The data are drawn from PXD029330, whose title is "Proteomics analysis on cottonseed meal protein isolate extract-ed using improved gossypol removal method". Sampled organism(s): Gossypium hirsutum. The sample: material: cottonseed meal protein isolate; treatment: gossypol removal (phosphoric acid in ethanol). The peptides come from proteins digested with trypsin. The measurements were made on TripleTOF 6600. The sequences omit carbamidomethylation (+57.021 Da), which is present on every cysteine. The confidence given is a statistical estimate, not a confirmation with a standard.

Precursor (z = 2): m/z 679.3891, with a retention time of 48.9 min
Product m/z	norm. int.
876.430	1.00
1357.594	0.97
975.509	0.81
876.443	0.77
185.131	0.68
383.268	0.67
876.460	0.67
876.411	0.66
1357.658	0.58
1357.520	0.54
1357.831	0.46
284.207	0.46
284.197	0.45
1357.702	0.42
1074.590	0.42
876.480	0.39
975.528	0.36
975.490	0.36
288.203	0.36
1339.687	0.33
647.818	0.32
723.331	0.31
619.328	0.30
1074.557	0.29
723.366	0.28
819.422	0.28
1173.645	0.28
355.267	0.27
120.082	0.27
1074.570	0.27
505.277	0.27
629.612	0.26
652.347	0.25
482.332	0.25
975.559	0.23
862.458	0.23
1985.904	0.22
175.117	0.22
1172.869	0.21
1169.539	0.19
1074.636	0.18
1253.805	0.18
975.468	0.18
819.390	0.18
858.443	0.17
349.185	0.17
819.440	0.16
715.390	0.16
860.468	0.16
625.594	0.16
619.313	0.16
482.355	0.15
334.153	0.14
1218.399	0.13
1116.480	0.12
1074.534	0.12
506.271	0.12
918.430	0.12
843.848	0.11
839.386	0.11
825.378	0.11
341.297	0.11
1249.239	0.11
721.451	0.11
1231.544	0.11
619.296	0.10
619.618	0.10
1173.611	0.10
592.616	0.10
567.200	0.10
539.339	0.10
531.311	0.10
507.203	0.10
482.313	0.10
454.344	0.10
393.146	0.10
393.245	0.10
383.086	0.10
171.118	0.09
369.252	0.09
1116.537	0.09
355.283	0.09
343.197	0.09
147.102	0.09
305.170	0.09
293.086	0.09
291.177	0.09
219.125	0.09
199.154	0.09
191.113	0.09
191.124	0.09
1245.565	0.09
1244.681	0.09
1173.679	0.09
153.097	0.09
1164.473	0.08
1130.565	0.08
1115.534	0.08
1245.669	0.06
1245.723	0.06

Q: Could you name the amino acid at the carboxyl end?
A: Arginine, written R.

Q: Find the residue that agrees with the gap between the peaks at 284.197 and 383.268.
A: For a gap of 99.071, the match is valine (V), with residue mass 99.068.

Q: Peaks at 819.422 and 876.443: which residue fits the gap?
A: That is a gap of 57.021, so it matches glycine (G) (residue mass 57.021).

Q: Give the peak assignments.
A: 175.117 -> y1, 288.203 -> y2, 619.313 -> y5, 819.422 -> y7, 876.443 -> y8, 975.509 -> y9, 1074.570 -> y10, 1173.645 -> y11, 1244.681 -> y12, 185.131 -> b2, 284.197 -> b3, 383.268 -> b4, 482.332 -> b5, 858.443 -> y8-H2O, 721.451 -> b8-H2O, 369.252 -> AVVV internal

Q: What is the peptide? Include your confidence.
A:
1) IAVVVGTVTDDIR 0.99

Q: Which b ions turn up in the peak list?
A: b2, b3, b4 and b5.

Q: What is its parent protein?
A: 60S ribosomal protein L18-2 (LOC107917309, A0A1U8KN67), residues 78 to 90 (not unique: other genes encoding it, 7).